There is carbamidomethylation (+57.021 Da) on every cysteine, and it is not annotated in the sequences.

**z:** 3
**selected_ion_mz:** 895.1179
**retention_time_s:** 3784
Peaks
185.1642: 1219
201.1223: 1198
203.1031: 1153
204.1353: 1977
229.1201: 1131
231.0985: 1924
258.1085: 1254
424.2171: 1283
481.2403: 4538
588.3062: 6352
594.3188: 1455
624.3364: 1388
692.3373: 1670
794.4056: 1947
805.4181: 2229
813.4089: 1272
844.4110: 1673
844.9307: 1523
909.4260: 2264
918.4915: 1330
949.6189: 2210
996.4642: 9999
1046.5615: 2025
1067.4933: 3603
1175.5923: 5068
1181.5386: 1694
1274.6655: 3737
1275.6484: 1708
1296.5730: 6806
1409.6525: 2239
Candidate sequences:
1. TENPLHIIQEVIDNASDEALGGYGK, probability 99%
Mass error: +6.8 ppm
Observed mass: 2682.332 Da
Order taken from the database: T1-E2, N3-H6, E18-A19, G22-Y23, G24-K25
What each peak is:
201.1223 → int EV-CO
203.1031 → a2
204.1353 → y2
229.1201 → int EV
231.0985 → b2
258.1085 → int QE
424.2171 → y4
481.2403 → y5
588.3062 → b10++
594.3188 → y6
692.3373 → b6
794.4056 → y8
805.4181 → b7
909.4260 → y9
918.4915 → b8
996.4642 → y10
1046.5615 → b9
1067.4933 → y11
1175.5923 → b10
1181.5386 → y12
1274.6655 → b11
1296.5730 → y13
1409.6525 → y14

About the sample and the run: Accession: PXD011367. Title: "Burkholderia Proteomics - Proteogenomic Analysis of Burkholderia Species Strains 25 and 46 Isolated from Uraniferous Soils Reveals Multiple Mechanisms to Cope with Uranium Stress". This sample is of Burkholderia sp. H5.7(2011) origin. Cell pellets lysed in SDS buffer with freeze-thaw and bead beating; SDS-PAGE lanes cut into four sections, in-gel trypsin digestion; nanoLC C18 60 min gradient, Q Exactive HF data-dependent MS/MS; three technical replicates. Conditions of this sample: strain: SRS-46; genome: SAMN08567954; material: cells; treatment: untreated (no uranium); dose: 0 µM uranium; time: 1 day; medium: 4 M medium with 0.04% yeast extract. Proteins were digested with trypsin.